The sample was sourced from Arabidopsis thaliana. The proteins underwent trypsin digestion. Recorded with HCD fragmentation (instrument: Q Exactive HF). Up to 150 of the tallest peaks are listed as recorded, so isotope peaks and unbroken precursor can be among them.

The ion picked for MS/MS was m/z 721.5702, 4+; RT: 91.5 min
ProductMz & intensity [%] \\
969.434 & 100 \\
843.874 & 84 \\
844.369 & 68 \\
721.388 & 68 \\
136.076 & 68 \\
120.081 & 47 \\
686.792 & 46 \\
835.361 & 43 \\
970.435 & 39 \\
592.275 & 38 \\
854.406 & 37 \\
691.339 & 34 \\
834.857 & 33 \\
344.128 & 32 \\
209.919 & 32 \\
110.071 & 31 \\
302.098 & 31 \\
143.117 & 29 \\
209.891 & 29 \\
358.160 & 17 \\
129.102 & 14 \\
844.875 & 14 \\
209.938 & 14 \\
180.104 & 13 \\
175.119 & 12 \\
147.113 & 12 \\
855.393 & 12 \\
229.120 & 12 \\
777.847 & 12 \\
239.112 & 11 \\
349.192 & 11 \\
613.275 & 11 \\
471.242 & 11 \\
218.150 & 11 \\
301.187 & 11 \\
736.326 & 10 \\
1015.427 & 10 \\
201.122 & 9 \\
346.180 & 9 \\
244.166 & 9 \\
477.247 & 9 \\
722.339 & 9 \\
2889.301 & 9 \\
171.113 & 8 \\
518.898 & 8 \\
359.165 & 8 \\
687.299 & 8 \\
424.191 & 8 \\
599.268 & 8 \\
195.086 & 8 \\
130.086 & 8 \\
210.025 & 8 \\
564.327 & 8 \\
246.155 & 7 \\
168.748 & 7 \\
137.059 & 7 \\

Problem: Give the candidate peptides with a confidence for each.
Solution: HTNAYLDC[Carbamidomethyl]HLM[Oxidation]VTNPMDYVDQMAK
Estimated confidence: confident

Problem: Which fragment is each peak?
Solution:
ion	m/z
imm. H	110.071
y1-H2O	129.102
y1-NH3	130.086
imm. Y	136.076
y1	147.113
y2-NH3	201.122
y2	218.150
LD internal	229.120
b2	239.112
PMD internal	344.128
y6²⁺	346.180
y3	349.192
b4	424.191
y4	477.247
y5	592.275
y10²⁺	599.268
b10²⁺	613.275
b11²⁺	686.792
y23⁴⁺	687.299
y6	691.339
b12²⁺	736.326
b13-H2O²⁺	777.847
b14-H2O²⁺	834.857
b14-NH3²⁺	835.361
b14²⁺	843.874
b14²⁺ iso1	844.369
b14²⁺ iso2	844.875
y7	854.406
y8	969.434
y8 iso1	970.435
b17²⁺	1015.427